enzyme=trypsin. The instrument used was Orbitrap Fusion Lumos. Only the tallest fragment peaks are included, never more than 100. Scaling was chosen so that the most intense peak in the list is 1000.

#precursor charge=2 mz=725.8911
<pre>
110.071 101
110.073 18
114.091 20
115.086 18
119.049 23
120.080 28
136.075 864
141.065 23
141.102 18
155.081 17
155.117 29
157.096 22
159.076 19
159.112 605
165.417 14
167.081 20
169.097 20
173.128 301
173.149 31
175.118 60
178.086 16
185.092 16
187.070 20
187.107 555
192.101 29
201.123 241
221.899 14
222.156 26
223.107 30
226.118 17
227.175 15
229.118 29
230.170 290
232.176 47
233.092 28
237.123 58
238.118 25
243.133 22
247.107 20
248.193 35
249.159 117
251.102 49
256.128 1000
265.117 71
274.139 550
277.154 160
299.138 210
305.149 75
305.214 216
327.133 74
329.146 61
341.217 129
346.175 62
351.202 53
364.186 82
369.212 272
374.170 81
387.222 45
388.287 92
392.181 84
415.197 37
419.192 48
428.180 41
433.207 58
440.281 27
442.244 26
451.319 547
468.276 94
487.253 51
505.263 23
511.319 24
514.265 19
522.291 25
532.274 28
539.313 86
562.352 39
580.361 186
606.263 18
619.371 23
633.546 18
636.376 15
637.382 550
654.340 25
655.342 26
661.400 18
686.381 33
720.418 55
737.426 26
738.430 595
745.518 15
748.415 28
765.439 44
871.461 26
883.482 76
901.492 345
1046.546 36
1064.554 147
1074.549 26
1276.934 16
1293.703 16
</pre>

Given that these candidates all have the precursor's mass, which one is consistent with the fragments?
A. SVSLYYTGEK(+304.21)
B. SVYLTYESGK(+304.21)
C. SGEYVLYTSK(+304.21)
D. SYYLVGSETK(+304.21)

Answer A: SVSLYYTGEK(+304.21).

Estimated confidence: 0.99
Peak identities: 451.319 y1+ | 580.361 y2+ | 637.382 y3+ | 738.430 y4+ | 901.492 y5+ | 1064.554 y6+ | 187.107 b2+ | 274.139 b3+ | 387.222 b4+ | 562.352 y2-H2O+ | 619.371 y3-H2O+ | 720.418 y4-H2O+ | 883.482 y5-H2O+ | 442.244 y5-H2O++ | 1046.546 y6-H2O+ | 169.097 b2-H2O+ | 256.128 b3-H2O+ | 369.212 b4-H2O+ | 532.274 b5-H2O+ | 159.112 a2+ | 141.065 TG-H2O internal | 159.076 TG internal | 173.128 SL-CO internal | 187.070 GE internal | 201.123 SL internal | 237.123 YT-CO internal | 247.107 YT-H2O internal | 249.159 LY-CO internal | 265.117 YT internal | 277.154 LY internal | 299.138 YY-CO internal | 327.133 YY internal | 346.175 SLY-H2O internal | 364.186 SLY internal | 428.180 YYT internal | 136.075 imm Y | 305.214 whole tag